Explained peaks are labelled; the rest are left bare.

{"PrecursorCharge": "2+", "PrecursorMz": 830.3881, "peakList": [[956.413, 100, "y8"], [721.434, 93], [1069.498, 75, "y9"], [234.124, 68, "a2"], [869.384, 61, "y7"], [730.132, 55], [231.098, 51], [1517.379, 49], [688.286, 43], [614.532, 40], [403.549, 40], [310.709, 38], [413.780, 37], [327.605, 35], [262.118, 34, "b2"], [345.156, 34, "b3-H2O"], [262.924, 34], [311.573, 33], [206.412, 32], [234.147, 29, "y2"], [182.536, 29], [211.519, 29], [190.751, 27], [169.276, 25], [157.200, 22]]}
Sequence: NFTEVLSPNM(ox)YNSK (0.90)
Calculated monoisotopic mass: 1658.7610 Da; Precursor mass error: +0.4 ppm; Bonds covered: 5 of 13; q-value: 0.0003; Neutral mass: 1658.762 Da; Order not fixed by the main ion series: N1-F2, T3-V5, P8-N12, S13-K14

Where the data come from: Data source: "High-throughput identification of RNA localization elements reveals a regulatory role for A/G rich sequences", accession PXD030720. Sample species: Mus musculus. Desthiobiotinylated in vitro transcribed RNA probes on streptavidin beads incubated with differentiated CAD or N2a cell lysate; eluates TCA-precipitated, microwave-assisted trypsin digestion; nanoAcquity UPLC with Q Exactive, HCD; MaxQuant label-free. Sample conditions: material: RNA pull-down eluate from differentiated neuronal cell lysate; extract: desthiobiotinylated RNA affinity purification. The proteins were cleaved with trypsin. Instrument = Q Exactive HF. Where isotope peaks gave a fragment's charge, it was converted to its singly charged m/z.